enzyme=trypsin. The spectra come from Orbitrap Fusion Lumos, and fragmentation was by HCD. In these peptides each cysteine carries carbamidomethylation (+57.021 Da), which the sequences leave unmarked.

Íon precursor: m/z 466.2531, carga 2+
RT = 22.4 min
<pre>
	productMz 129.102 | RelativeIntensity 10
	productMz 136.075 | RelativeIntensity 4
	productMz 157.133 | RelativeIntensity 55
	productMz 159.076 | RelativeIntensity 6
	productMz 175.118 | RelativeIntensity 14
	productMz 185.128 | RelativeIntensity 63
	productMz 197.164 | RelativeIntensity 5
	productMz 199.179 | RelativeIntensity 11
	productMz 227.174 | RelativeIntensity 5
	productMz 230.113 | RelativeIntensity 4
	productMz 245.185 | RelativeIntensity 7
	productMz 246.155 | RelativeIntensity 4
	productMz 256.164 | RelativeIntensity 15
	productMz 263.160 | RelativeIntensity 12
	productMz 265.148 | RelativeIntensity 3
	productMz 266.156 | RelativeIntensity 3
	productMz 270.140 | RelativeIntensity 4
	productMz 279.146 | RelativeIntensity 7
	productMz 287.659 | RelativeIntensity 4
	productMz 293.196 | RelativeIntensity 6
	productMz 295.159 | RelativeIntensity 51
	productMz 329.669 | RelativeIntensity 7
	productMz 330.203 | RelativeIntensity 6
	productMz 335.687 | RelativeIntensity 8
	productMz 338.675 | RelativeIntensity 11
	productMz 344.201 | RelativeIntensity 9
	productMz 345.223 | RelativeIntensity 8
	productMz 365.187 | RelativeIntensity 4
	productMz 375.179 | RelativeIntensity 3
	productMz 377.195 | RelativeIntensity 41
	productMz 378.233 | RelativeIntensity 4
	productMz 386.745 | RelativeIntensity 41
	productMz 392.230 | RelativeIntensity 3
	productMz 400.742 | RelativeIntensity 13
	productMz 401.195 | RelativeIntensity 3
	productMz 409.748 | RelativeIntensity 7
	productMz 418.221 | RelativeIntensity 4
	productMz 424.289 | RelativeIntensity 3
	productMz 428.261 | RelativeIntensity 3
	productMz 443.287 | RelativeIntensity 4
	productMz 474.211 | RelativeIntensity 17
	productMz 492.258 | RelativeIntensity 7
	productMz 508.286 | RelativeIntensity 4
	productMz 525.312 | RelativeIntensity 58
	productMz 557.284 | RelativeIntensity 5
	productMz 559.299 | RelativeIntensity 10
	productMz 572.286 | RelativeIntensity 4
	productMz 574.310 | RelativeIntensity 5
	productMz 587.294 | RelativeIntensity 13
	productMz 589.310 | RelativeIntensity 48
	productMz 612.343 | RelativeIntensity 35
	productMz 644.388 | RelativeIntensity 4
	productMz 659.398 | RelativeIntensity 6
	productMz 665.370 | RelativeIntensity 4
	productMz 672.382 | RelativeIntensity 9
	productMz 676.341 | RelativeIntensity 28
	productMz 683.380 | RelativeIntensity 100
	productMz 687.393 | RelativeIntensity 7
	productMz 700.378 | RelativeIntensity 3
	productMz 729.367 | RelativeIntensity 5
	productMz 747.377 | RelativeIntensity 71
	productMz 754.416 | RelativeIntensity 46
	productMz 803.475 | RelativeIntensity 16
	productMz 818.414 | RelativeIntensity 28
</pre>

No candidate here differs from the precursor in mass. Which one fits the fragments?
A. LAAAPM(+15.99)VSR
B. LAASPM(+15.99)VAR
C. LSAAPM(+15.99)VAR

B, which is LAASPM(+15.99)VAR.

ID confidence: 99%
Interpreted peaks: a2 (157.133), int. AS (159.076), y1 (175.118), b2 (185.128), int. AAS (230.113), y2 (246.155), b3 (256.164), y5-CH4SO^2 (263.160), y5^2 (295.159), y6-H2O^2 (329.669), y6^2 (338.675), y3 (345.223), y7-H2O^2 (365.187), y8-NH3^2 (401.195), y4-CH4SO (428.261), y4 (492.258), y5-CH4SO (525.312), y5-NH3 (572.286), y5 (589.310), y6-CH4SO (612.343), y6 (676.341), y7-CH4SO (683.380), y7-H2O (729.367), y7 (747.377), y8-CH4SO (754.416), y8 (818.414)